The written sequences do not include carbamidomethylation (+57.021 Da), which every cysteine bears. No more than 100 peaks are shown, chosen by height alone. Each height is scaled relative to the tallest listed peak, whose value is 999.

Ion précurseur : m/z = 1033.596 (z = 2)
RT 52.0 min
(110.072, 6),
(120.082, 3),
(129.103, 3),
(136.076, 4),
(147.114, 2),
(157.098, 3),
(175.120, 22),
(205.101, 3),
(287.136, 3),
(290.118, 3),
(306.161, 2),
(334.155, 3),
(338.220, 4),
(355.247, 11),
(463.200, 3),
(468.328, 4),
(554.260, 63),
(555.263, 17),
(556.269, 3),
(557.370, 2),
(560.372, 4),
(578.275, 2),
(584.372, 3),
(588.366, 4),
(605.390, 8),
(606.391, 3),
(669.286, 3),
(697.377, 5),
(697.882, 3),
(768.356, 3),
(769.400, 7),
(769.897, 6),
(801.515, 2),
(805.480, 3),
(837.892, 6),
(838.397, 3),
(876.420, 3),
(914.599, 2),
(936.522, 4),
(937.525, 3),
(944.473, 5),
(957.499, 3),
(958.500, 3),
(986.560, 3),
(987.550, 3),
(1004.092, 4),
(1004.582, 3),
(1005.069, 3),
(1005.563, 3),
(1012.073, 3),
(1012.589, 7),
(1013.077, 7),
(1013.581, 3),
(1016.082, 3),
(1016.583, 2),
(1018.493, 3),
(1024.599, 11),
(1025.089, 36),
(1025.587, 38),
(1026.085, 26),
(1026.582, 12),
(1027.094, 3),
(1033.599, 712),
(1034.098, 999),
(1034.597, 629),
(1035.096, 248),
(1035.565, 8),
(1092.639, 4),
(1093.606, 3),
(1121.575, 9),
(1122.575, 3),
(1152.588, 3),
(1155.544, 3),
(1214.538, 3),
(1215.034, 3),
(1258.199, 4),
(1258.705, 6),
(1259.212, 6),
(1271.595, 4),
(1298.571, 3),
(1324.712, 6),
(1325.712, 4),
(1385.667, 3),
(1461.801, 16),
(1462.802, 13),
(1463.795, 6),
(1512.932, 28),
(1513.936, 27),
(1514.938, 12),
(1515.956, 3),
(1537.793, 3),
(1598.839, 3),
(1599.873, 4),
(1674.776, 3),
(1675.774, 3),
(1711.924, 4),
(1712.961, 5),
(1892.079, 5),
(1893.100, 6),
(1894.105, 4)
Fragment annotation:
175.12 y1
554.26 y4
669.29 y5
768.36 y6
1152.59 y10
1461.80 y13
355.25 b3
468.33 b4
605.39 b5
801.52 b7
914.60 b8
1512.93 b14
1892.08 b17
287.14 y2-NH3
338.22 b3-NH3
588.37 b5-NH3
584.37 b11-H2O++
1024.60 precursor-H2O++
1025.09 precursor-NH3++
1033.60 precursor++
110.07 immonium H
136.08 immonium Y
555.26 y4 isotope
556.27 y4 2nd isotope
606.39 b5 isotope
1025.59 precursor-NH3++ isotope
1026.09 precursor-NH3++ 2nd isotope
1026.58 precursor-NH3++ 3rd isotope
1034.10 precursor++ isotope
1034.60 precursor++ 2nd isotope
1035.10 precursor++ 3rd isotope
1462.80 y13 isotope
1463.80 y13 2nd isotope
1513.94 b14 isotope
1514.94 b14 2nd isotope
Potential peptides:
* VVRLHPVILASIVDSYER (0.99)
Monoisotopic mass: 2065.1684 Da | Matched intensity: 92% | Bond coverage: 9 of 17 | From protein: Eukaryotic translation initiation factor 3 subunit F (EIF3F, O00303) | Measured neutral mass: 2065.177 Da

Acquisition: The material is from Homo sapiens. The digestion used trypsin. The experiment used HCD for fragmentation.